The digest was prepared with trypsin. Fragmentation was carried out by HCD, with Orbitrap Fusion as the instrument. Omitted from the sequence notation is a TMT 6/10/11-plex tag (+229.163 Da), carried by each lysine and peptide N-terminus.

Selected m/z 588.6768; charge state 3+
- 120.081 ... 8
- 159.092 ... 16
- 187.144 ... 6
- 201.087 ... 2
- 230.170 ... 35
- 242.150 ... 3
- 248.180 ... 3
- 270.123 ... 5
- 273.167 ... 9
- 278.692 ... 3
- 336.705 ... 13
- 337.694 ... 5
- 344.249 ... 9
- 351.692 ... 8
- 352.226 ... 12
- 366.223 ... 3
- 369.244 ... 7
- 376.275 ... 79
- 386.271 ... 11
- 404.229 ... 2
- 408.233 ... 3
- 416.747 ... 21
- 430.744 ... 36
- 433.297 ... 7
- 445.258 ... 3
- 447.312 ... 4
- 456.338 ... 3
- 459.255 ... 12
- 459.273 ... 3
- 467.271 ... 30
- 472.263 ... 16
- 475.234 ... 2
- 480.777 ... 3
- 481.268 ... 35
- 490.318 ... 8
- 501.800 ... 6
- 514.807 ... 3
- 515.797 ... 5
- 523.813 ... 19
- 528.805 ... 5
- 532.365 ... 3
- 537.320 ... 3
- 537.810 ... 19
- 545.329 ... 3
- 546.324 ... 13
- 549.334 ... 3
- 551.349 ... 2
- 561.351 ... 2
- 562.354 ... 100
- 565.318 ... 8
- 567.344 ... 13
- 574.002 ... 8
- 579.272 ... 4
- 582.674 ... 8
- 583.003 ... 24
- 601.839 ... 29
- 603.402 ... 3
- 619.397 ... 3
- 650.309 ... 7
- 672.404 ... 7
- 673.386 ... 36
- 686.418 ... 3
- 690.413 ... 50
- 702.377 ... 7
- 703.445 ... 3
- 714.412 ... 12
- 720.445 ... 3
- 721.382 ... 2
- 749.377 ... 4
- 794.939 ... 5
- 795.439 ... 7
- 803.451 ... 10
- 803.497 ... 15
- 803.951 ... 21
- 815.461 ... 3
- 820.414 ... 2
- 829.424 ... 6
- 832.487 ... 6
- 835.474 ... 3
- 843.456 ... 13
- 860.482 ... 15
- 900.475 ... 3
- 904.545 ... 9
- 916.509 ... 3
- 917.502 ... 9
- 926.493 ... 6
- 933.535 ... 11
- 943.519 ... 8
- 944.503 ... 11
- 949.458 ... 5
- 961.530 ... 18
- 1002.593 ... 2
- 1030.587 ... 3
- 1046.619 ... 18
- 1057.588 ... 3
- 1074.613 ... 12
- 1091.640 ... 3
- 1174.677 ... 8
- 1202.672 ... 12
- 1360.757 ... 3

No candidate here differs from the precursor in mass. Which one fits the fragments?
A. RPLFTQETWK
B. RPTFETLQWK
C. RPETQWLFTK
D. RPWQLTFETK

Selected: B, RPTFETLQWK. Ion matches (b and y): 5 for A, 15 for B, 3 for C and 2 for D.

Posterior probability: 99%
Fragment matches: 120.081: imm(F) | 159.092: imm(W) | 230.170: intact tag | 242.150: int LQ | 273.167: y2-17^2+ | 366.223: b4^2+ | 376.275: y1 | 386.271: b1 | 430.744: b5^2+ | 472.263: b6-18^2+ | 481.268: b6^2+ | 528.805: b7-18^2+ | 537.810: b7^2+ | 545.329: y2-17 | 562.354: y2 | 567.344: b3-17 | 582.674: precursor-18^3+ | 583.003: precursor-17^3+ | 601.839: b8^2+ | 672.404: y3-18 | 673.386: y3-17 | 690.413: y3 | 714.412: b4-17 | 803.497: y4 | 832.487: a5 | 843.456: b5-17 | 860.482: b5 | 904.545: y5 | 933.535: a6 | 943.519: b6-18 | 944.503: b6-17 | 961.530: b6 | 1046.619: a7 | 1057.588: b7-17 | 1074.613: b7 | 1174.677: a8 | 1202.672: b8